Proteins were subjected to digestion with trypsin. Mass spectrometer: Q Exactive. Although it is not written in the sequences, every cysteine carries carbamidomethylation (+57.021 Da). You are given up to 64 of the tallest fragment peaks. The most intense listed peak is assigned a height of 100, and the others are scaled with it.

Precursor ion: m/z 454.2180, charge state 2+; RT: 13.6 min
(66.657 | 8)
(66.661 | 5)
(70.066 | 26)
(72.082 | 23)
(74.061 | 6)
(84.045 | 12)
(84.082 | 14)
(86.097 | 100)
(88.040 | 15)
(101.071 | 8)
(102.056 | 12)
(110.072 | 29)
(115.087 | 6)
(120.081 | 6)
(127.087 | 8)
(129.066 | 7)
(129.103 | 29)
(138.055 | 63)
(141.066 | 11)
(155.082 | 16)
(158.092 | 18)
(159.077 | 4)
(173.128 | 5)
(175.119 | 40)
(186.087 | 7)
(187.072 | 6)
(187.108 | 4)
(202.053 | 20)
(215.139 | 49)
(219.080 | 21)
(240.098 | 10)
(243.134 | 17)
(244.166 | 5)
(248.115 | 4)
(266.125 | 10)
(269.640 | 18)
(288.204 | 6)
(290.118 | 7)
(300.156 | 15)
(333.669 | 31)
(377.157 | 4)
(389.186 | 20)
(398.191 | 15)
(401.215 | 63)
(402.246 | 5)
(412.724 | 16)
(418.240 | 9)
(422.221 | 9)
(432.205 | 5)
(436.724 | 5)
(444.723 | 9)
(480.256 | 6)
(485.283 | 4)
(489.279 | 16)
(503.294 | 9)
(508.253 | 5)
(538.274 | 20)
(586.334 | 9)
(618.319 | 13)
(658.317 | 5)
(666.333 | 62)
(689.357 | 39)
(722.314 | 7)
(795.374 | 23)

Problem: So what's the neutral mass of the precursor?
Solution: 906.421 Da, from (m/z − 1.00728) × 2.

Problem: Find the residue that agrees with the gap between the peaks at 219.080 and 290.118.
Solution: The distance between the peaks is 71.038, which fits the residue mass of alanine (A), 71.037.

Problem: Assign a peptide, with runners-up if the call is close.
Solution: AM[Oxidation]AEAGVSR - firm

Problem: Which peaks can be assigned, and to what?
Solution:
401.215  y4-NH3
175.119  y1
689.357  y7
72.082  Imm-V
219.080  b2
158.092  y1-NH3
155.082  b2-CH4SO
489.279  y5
618.319  y6
84.045  Imm-E-H2O
102.056  Imm-E
422.221  prec-CH4SO²⁺
418.240  y4
290.118  b3

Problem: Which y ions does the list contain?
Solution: y1, y4, y5, y6 and y7.